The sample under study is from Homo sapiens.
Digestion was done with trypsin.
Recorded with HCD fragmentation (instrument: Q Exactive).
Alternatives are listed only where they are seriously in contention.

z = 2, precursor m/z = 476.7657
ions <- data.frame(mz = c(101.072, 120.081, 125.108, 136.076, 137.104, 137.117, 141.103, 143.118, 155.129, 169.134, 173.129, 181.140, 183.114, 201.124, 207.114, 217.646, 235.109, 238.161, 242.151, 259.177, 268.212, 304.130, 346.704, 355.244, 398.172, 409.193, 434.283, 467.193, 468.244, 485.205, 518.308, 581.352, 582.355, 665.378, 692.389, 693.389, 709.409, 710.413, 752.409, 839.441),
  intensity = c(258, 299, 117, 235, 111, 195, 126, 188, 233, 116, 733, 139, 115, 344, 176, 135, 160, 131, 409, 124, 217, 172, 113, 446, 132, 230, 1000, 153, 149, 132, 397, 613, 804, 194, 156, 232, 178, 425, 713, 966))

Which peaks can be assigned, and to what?
839.441 y7 | 173.129 a2 | 752.409 y6 | 355.244 y3 | 518.308 y4 | 201.124 b2 | 120.081 imm. F | 136.076 imm. Y | 155.129 y1 | 268.212 y2 | 137.117 y1-H2O | 665.378 y5 | 207.114 int SF-CO | 235.109 int SF | 485.205 int SSFY | 398.172 int SFY | 183.114 b2-H2O

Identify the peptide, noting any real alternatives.
LSSFYSLK(+8.01)
Confidence: firm

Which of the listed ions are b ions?
b2.